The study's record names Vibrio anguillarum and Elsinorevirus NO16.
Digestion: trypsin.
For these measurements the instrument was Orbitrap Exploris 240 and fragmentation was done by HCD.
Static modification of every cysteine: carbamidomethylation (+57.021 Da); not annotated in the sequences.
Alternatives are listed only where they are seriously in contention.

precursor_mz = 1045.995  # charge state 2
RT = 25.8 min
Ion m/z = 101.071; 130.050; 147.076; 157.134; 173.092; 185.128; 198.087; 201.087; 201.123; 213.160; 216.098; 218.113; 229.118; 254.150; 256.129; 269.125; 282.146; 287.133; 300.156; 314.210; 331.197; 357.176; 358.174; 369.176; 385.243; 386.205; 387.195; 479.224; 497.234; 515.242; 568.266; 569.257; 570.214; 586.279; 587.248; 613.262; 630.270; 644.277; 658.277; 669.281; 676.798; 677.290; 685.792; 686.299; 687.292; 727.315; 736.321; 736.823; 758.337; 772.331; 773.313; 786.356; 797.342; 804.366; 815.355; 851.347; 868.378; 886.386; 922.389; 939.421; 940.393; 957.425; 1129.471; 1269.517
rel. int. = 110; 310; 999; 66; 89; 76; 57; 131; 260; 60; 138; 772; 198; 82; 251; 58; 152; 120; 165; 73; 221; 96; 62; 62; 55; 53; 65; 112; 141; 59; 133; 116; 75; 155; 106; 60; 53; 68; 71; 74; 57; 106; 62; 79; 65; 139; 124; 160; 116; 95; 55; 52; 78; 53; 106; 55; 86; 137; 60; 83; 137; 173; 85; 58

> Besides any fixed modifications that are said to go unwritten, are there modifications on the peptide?
Modifications to report: none.

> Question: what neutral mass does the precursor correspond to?
With 1.00728 as the proton mass, (m/z − 1.00728) × 2 = 2089.975 Da.

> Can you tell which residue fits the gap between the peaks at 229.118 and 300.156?
They sit 71.038 apart, and that matches alanine (A) (residue mass 71.037).

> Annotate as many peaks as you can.
101.07 = imm Q | 130.05 = y1-NH3 | 147.08 = y1 | 157.13 = internal LA-CO | 173.09 = internal TA | 185.13 = internal LA | 198.09 = internal SQ-H2O | 201.09 = y2-NH3 | 201.12 = a2 | 213.16 = internal VL | 216.10 = internal SQ | 218.11 = y2 | 229.12 = b2 | 269.13 = internal ASQ-H2O | 282.15 = b3-H2O | 287.13 = internal ASQ | 300.16 = b3 | 331.20 = y3 | 358.17 = internal ASQA | 369.18 = b4-H2O | 385.24 = internal ATVL | 386.21 = internal VASQ | 497.23 = b5-H2O | 515.24 = b5 | 568.27 = b6-H2O | 569.26 = b6-NH3 | 586.28 = b6 | 797.34 = b8-H2O | 815.36 = b8 | 868.38 = b9-H2O | 886.39 = b9 | 939.42 = b10-H2O | 940.39 = b10-NH3 | 957.43 = b10 | 1129.47 = b12 | 1269.52 = b14-H2O

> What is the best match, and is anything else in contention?
EVASQANDAAGDGTTTATVLAQ (99%)

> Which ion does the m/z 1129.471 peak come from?
The ion at m/z 1129.471 is b12, corresponding to the first 12 residues (EVASQANDAAGD), charge 1+.

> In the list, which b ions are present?
b2, b3, b5, b6, b8, b9, b10 and b12.

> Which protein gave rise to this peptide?
Chaperonin GroEL (groL, A0ABD4KMS5, Vibrio anguillarum), residues 76 to 97.